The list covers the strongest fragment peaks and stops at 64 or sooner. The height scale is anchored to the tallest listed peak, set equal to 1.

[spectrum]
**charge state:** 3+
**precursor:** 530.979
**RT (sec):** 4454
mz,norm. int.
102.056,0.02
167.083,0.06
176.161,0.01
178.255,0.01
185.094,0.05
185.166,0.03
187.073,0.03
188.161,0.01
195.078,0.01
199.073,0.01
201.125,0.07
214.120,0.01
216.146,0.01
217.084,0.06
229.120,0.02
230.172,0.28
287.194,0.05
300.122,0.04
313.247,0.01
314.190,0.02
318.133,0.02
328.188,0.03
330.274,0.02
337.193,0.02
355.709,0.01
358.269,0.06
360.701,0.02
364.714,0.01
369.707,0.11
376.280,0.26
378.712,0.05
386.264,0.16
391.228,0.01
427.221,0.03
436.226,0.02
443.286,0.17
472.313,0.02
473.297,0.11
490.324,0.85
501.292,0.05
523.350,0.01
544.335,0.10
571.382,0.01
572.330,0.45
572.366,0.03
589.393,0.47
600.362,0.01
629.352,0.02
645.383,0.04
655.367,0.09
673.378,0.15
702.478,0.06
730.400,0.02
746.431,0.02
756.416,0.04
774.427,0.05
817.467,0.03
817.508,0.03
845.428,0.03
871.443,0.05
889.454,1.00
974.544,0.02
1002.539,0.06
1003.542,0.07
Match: (+229.16)-GVGETTDIVNK(+229.16)
Estimated confidence: very high
Formula: C63[13C]8H121N15[15N]2O23; Calculated monoisotopic mass: 1589.9030 Da; Protein: Histidine--tRNA ligase (hisS, B8FQR7); Organism: Desulfitobacterium hafniense; Neutral mass: 1589.915 Da; Stretches of unproven order: none
Ions assigned:
- 376.280: y1
- 490.324: y2
- 589.393: y3
- 702.478: y4
- 817.508: y5
- 287.194: b1
- 386.264: b2
- 443.286: b3
- 572.330: b4
- 673.378: b5
- 774.427: b6
- 889.454: b7
- 1002.539: b8
- 472.313: y2-H2O
- 473.297: y2-NH3
- 571.382: y3-H2O
- 572.366: y3-NH3
- 655.367: b5-H2O
- 756.416: b6-H2O
- 871.443: b7-H2O
- 358.269: a2
- 544.335: a4
- 645.383: a5
- 746.431: a6
- 974.544: a8
- 187.073: int(GE)
- 199.073: int(TD-H2O)
- 201.125: int(DI-CO)
- 214.120: int(VN)
- 217.084: int(TD)
- 229.120: int(DI)
- 300.122: int(TTD-H2O)
- 318.133: int(TTD)
- 328.188: int(DIV)
- 102.056: immonium E
- 230.172: whole tag
- 1003.542: b8 M+1

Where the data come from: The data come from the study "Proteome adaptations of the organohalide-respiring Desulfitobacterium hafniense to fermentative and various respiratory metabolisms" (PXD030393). Biological source: Desulfitobacterium hafniense DCB-2. Sample details: strain: DCB-2; material: cells; extract: OFF-Gel peptide fraction; fraction: 01. The protease used was trypsin. Mass spectrometer: Orbitrap Fusion Lumos. Fragmentation method: HCD.